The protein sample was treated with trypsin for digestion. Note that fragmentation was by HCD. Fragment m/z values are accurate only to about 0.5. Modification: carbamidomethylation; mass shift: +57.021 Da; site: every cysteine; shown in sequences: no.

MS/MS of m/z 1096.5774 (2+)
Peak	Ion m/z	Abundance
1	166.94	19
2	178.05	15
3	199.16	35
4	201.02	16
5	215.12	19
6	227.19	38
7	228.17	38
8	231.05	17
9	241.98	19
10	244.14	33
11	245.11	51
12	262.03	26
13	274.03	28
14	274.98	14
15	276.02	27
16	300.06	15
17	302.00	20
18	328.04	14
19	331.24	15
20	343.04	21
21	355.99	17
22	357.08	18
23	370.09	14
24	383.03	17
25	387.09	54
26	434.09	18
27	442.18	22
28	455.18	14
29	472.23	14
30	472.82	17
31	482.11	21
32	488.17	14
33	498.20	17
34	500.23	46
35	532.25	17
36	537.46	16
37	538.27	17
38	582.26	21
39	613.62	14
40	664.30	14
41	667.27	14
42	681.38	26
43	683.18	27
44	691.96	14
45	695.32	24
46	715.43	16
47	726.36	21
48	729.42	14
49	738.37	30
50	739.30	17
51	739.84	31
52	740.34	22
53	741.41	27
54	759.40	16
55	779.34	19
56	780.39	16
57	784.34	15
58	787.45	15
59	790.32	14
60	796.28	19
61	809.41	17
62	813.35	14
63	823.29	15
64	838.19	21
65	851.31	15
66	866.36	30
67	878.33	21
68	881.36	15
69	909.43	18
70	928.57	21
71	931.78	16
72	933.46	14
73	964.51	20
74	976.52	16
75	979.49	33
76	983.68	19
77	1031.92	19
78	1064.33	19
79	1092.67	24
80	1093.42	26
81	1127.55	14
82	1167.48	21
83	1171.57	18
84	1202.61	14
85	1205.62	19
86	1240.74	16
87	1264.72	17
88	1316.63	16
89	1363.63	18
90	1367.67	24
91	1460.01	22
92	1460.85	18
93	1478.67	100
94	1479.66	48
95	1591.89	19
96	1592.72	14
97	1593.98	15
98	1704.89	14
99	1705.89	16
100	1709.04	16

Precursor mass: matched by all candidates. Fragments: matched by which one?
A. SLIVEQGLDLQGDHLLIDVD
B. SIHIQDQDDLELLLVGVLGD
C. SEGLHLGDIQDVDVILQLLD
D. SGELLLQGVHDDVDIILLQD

SGELLLQGVHDDVDIILLQD, listed as D. Tally of matched b and y ions: 2 for A, 1 for B, 12 for C and 18 for D.

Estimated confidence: 0.99
Assigned peaks: {"y2": 262.03, "b3": 274.03, "b4": 387.09, "a5": 472.23, "b5-H2O": 482.11, "y4": 488.17, "b5": 500.23, "y13^2": 726.36, "b14^2": 739.84, "b7": 741.41, "y14^2": 790.32, "y8": 928.57, "b12": 1264.72, "b13": 1363.63, "b14": 1478.67, "b14 isotope": 1479.66, "b15": 1591.89, "b15 isotope": 1592.72, "b16": 1704.89, "b16 isotope": 1705.89}